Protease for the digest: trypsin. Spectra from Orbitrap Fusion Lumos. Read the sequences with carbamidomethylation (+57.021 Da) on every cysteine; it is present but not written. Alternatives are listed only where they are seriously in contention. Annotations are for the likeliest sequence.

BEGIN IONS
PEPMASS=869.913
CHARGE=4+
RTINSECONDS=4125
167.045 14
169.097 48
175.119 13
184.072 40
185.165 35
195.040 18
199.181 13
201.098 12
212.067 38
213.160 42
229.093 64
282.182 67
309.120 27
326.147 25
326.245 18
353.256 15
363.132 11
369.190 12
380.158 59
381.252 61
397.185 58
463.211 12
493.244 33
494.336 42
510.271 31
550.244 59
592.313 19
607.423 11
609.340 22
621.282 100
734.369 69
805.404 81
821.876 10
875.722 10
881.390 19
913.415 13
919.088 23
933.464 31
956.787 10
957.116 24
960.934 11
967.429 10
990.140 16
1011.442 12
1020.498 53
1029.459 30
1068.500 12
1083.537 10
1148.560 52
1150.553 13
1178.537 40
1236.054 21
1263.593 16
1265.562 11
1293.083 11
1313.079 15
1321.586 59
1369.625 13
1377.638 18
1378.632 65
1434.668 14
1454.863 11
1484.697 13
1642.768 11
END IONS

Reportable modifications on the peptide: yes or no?
Yes. The peptide carries the following: deamidation on N11.

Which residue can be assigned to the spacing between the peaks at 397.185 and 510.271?
The peaks are 113.086 apart, matching leucine or isoleucine (L/I) with residue mass 113.084.

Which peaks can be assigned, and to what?
y1 +R = 175.119; y3 +CQ = 463.211; y4 +S = 550.244; y5 +A = 621.282; y6 +L = 734.369; y7 +A = 805.404; y8 +Q = 933.464; y9 +S = 1020.498; y11 +GA = 1148.560; y12 +D = 1263.593; y13 +N = 1377.638; y15 +HQ = 1642.768; y15²⁺ = 821.876; y17²⁺ +YD = 960.934; y18²⁺ +H = 1029.459; y21²⁺ +GQI = 1178.537; y22²⁺ +N(+0.98) = 1236.054; y23²⁺ +N = 1293.083; y24²⁺ +G = 1321.586; y24³⁺ = 881.390; y25³⁺ +I = 919.088; y26²⁺ +I = 1434.668; y26³⁺ = 956.787; y30³⁺ = 1083.537; b2 +NN = 229.093; b3 +P = 326.147; b4 +A = 397.185; b5 +I = 510.271; b6 +V = 609.340; y24-NH3²⁺ = 1313.079; y25-NH3²⁺ = 1369.625; b2-NH3 = 212.067; b3-NH3 = 309.120; b4-NH3 = 380.158; b5-NH3 = 493.244; b6-NH3 = 592.313; a2 = 201.098; a4 = 369.190; int(PA) = 169.097; int(IV-CO) = 185.165; int(IV) = 213.160; int(PAI) = 282.182; int(IVI) = 326.245; int(PAIV) = 381.252; int(PAIVI) = 494.336; int(PAIVII) = 607.423; y26³⁺ isotope = 957.116

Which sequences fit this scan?
NNPAIVIIGNN(+0.98)GQIHYDHQNDGASQALASCQR
P(correct): 95%
Close rivals: nothing close

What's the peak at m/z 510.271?
That's b5 at m/z 510.271, in other words the first 5 residues (NNPAI), charge 1+.

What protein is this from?
Protein ERGIC-53 (LMAN1, P49257), residues 161 to 192.